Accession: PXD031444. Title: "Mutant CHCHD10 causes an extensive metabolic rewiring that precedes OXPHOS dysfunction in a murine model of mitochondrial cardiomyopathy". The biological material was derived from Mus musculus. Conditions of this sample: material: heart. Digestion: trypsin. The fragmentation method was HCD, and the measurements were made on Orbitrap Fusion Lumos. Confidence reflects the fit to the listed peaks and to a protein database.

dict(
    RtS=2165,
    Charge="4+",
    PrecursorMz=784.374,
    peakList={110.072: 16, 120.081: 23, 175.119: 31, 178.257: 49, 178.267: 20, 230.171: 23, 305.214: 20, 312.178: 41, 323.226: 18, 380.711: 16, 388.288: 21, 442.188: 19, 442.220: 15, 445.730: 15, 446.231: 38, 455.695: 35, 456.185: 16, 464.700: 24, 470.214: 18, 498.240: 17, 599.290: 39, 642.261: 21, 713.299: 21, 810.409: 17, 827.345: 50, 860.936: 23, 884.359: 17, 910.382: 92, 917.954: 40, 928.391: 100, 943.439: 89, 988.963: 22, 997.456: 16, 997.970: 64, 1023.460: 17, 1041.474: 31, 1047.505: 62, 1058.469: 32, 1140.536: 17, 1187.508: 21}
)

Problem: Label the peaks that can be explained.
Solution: [(110.07, "imm H"), (120.08, "imm F"), (175.12, "y1"), (305.21, "tag ion"), (312.18, "y2"), (442.22, "a4"), (455.70, "b9-H2O²⁺"), (456.19, "b9-NH3²⁺"), (464.70, "b9²⁺"), (470.21, "b4"), (599.29, "y5"), (642.26, "b6"), (713.30, "b7"), (810.41, "y11²⁺"), (827.35, "b8"), (860.94, "y12²⁺"), (910.38, "b9-H2O"), (917.95, "y13²⁺"), (928.39, "b9"), (943.44, "y8"), (988.96, "y14-H2O²⁺"), (997.97, "y14²⁺"), (1023.46, "b10-H2O"), (1041.47, "b10"), (1047.51, "y15²⁺"), (1058.47, "y9"), (1140.54, "b11"), (1187.51, "y10")]

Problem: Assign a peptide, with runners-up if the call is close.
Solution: {"FNAHGDANTIVC(cam)NTK(tmtpro)EDGTWGTEHR": "almost certain"}

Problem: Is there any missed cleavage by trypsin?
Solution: 1 left uncut: after K15.

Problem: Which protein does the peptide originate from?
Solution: Galectin-1 (Lgals1, P16045), residues 50 to 74.